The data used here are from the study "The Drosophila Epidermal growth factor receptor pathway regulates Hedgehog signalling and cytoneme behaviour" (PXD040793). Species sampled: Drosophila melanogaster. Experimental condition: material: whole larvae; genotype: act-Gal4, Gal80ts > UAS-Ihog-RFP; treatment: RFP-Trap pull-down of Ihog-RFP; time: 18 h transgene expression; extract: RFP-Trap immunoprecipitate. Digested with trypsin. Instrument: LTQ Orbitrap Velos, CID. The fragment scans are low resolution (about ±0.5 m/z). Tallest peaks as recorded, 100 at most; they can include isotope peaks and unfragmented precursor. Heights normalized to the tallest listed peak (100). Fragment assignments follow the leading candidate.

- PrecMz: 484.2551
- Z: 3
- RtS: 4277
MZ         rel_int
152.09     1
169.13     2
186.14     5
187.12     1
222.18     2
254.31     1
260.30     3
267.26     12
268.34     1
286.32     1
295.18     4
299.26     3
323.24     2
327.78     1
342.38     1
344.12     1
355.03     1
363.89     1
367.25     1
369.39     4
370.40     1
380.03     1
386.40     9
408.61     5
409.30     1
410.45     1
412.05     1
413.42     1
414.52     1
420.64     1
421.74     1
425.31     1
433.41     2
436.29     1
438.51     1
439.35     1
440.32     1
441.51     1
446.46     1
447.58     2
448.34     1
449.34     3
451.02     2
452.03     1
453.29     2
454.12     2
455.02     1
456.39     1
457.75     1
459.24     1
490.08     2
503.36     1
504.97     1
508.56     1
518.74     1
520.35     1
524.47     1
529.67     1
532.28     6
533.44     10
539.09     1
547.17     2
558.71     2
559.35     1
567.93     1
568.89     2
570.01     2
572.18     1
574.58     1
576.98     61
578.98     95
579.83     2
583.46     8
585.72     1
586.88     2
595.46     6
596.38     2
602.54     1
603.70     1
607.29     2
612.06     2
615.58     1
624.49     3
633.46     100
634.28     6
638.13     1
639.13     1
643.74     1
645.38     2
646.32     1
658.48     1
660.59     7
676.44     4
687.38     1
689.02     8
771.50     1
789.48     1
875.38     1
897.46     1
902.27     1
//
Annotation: y11(2+) at 633.46 | y10(2+) at 576.98 | y9(2+) at 533.44 | b4 at 386.40 | y4 at 532.28 | b2 at 186.14 | y2-NH3 at 295.18 | b7-NH3 at 676.44 | y11-H2O(2+) at 624.49 | b3 at 299.26 | y5 at 645.38 | b2-NH3 at 169.13 | y5+i at 646.32
Suggested sequence: GQLSSGYILYGHR (firm, 99%)
PTMs: none
Chemical formula: C65H99N19O19
Calculated monoisotopic mass: 1449.7365 Da
Explained intensity: 46%
Backbone bonds with an ion: 5 of 12
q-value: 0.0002
Source protein: Peptidoglycan-recognition protein SC1a (PGRP-SC1a, C0HK98)
Organism: Drosophila melanogaster
Order not fixed by the main ion series: G1-Q2, S5-I8, Y10-R13